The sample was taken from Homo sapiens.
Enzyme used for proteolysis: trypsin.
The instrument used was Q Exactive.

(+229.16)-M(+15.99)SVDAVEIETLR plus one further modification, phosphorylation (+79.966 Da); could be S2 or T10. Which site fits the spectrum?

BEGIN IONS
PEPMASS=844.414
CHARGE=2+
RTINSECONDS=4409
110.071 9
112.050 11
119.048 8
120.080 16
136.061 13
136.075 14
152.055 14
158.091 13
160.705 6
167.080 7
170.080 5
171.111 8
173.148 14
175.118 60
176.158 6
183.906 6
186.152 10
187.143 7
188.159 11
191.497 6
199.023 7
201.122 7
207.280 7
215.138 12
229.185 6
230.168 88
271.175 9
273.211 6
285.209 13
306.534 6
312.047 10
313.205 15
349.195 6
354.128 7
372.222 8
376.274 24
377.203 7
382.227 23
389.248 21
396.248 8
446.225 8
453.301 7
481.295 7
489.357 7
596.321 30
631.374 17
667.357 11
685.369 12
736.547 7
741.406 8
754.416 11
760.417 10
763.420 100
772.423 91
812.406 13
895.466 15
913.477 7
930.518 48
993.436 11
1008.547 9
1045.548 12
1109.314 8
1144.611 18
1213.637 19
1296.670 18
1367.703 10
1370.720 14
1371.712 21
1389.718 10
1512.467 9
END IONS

With the modification at S2, the peptide reads (+229.16)-M(+15.99)S(+79.97)VDAVEIETLR. S2, not T10, is consistent with y3 at 389.248, y8 at 930.518 and y10 at 1144.611.

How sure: 0.99
Labelled peaks: y1-NH3 (158.09) | y1 (175.12) | whole tag (230.17) | y2-NH3 (271.18) | y3-NH3 (372.22) | b1 (377.20) | y3 (389.25) | b2-H3PO4 (446.23) | y5 (631.37) | y6 (760.42) | prec-CH4SO++ (812.41) | y8 (930.52) | b7-CH4SO (993.44) | y9 (1045.55) | y10 (1144.61) | y11-H3PO4 (1213.64)